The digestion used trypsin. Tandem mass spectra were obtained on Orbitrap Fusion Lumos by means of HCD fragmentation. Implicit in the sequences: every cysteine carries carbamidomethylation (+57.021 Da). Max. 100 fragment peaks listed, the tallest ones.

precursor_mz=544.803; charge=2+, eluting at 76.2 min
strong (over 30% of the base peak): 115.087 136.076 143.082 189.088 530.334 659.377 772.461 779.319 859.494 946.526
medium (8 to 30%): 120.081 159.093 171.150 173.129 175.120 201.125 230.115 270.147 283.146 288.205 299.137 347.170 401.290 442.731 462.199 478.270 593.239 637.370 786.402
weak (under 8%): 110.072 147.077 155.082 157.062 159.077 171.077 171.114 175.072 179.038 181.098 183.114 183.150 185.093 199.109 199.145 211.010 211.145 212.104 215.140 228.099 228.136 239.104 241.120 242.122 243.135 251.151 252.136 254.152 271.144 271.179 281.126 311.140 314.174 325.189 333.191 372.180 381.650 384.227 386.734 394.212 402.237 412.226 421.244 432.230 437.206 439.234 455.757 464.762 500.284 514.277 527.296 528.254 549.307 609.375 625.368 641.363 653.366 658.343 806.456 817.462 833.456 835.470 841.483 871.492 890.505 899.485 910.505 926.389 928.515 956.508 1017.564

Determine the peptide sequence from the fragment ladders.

The neutral mass is 1087.591 Da for the 2+ precursor at m/z 544.803.

y ladder (C-terminus first), start = water + proton (19.018):
y1 175.120: +156.102 = R
y2 288.205: +113.085 = L/I
y3 401.290: +113.085 = L/I
y4 530.334: +129.044 = E
y5 659.377: +129.043 = E
y6 772.461: +113.084 = L/I
y7 859.494: +87.033 = S
y8 946.526: +87.032 = S
y9 1017.564: +71.038 = A
Subtract the last y ion from the whole peptide (MH+): 71.03 = A

b series, read from the N-terminus, starting from a proton (1.007):
b2 143.082: +142.075 = maybe A + A
b3 230.115: +87.033 = S

The matched peptide is AASSLEELLR, calculated mass 1087.587 Da. Caveat: nothing in these steps tells L from I.

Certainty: almost certain, 99%
Peak identities: a2 = 115.087; b2 = 143.082; internal SS-CO = 147.077; internal SS-H2O = 157.062; internal AS = 159.077; internal SL-CO = 173.129; internal SS = 175.072; y1 = 175.120; internal SL-H2O = 183.114; internal SL = 201.125; b3-H2O = 212.104; internal LE-CO = 215.140; b3 = 230.115; internal LE = 243.135; y2-NH3 = 271.179; y2 = 288.205; b4-H2O = 299.137; internal LEE = 372.180; y6 2+ = 386.734; y3 = 401.290; b5-H2O = 412.226; y7-H2O 2+ = 421.244; y8-H2O 2+ = 464.762; y9-H2O 2+ = 500.284; y4 = 530.334; y5-H2O = 641.363; y5 = 659.377; y6 = 772.461; y7-H2O = 841.483; y7 = 859.494; y8-H2O = 928.515; y8 = 946.526; y9 = 1017.564